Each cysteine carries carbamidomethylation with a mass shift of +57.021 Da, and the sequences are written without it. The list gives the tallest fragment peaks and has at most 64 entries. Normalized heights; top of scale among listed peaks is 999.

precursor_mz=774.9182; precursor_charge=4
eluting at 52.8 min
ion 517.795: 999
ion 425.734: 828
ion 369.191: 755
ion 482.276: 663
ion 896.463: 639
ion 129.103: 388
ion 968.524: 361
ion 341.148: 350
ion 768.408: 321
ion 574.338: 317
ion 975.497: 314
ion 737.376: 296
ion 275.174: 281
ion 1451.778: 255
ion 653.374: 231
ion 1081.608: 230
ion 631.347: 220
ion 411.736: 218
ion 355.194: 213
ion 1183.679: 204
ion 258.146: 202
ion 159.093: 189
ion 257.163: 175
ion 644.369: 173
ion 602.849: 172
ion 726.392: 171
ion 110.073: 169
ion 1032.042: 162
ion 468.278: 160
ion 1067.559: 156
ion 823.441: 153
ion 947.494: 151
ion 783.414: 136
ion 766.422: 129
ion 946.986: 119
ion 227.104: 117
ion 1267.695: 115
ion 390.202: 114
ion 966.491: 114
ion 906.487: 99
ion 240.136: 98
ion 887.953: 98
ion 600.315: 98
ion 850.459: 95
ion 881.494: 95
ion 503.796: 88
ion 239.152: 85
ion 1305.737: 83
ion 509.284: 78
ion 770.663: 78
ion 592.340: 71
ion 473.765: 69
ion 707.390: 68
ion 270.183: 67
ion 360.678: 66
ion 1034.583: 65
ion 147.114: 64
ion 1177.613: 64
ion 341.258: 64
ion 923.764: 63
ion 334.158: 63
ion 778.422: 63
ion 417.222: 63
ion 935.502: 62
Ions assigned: 147.11 -> y1 +K, 275.17 -> y2 +Q, 390.20 -> y3 +D, 631.35 -> y5 +LQ, 768.41 -> y6 +H, 881.49 -> y7 +L, 968.52 -> y8 +S, 1081.61 -> y9 +L, 1267.70 -> y10 +W, 1451.78 -> y12 +PS, 726.39 -> y12^2+, 783.41 -> y13^2+ +N, 896.46 -> y15^2+ +PE, 946.99 -> y16^2+ +T, 975.50 -> y17^2+ +G, 1032.04 -> y18^2+ +L, 1067.56 -> y19^2+ +A, 947.49 -> y27^3+, 257.16 -> b2 +KQ, 600.32 -> b7, 737.38 -> b8 +H, 369.19 -> b8^2+, 850.46 -> b9 +L, 425.73 -> b9^2+, 482.28 -> b10^2+ +L, 1034.58 -> b11 +A, 517.80 -> b11^2+, 574.34 -> b12^2+ +L, 602.85 -> b13^2+ +G, 1305.74 -> b14 +T, 653.37 -> b14^2+, 766.42 -> b16^2+ +PE, 823.44 -> b17^2+ +N, 129.10 -> y1-18, 258.15 -> y2-17, 887.95 -> y15-17^2+, 966.49 -> y17-18^2+, 239.15 -> b2-18, 240.14 -> b2-17, 360.68 -> b8-17^2+, 417.22 -> b9-17^2+, 473.77 -> b10-17^2+, 509.28 -> b11-17^2+, 644.37 -> b14-18^2+, 906.49 -> b19-18^2+, 770.66 -> parent-17^4+, 227.10 -> int. PE, 341.15 -> int. PEN, 110.07 -> immonium H, 159.09 -> immonium W
Ranking: {"KQAAGSGHLLALGTPENPSWLSLHLQDQK": 0.99}
Modifications: none
Elemental formula: C137H218N40O42
Theoretical neutral mass: 3095.6152 Da
Cleavages seen: 20 of 28
Species: Homo sapiens
Precursor neutral mass: 3095.644 Da

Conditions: Sample: Homo sapiens. Fragmentation mode: HCD.